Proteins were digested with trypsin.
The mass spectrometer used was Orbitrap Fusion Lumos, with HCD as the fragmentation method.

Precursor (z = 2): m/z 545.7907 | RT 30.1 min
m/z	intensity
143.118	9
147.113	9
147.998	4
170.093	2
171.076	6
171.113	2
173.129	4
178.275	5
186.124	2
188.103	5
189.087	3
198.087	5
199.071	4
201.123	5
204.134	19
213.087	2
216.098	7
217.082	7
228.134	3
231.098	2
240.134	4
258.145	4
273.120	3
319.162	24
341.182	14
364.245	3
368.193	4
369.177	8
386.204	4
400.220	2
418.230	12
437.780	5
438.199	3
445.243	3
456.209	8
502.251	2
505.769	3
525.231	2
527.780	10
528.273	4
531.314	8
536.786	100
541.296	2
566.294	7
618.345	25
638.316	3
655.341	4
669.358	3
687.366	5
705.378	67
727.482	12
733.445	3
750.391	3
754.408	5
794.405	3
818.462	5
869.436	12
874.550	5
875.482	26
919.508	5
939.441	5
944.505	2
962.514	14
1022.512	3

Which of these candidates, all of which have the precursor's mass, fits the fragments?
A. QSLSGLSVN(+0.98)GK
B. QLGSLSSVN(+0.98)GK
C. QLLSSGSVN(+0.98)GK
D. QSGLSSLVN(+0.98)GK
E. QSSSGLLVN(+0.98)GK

The answer is D. b and y ions matched in the spectrum: 8 for A, 7 for B, 5 for C, 13 for D and 8 for E.

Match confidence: almost certain, 99%
Peak annotations:
* 143.12 = internal GL-CO
* 147.11 = y(1)+
* 171.11 = internal GL
* 173.13 = internal LS-CO
* 186.12 = y(2)-H2O+
* 188.10 = a(2)+
* 198.09 = b(2)-H2O+
* 199.07 = b(2)-NH3+
* 201.12 = internal LS
* 204.13 = y(2)+
* 216.10 = b(2)+
* 240.13 = internal SGL-H2O
* 258.15 = internal SGL
* 273.12 = b(3)+
* 319.16 = y(3)+
* 368.19 = b(4)-H2O+
* 369.18 = b(4)-NH3+
* 386.20 = b(4)+
* 400.22 = y(4)-H2O+
* 418.23 = y(4)+
* 456.21 = b(5)-NH3+
* 531.31 = y(5)+
* 536.79 = p-H2O++
* 618.35 = y(6)+
* 655.34 = b(7)-H2O+
* 687.37 = y(7)-H2O+
* 705.38 = y(7)+
* 754.41 = b(8)-H2O+
* 818.46 = y(8)+
* 869.44 = b(9)-H2O+
* 875.48 = y(9)+
* 944.51 = y(10)-H2O+
* 962.51 = y(10)+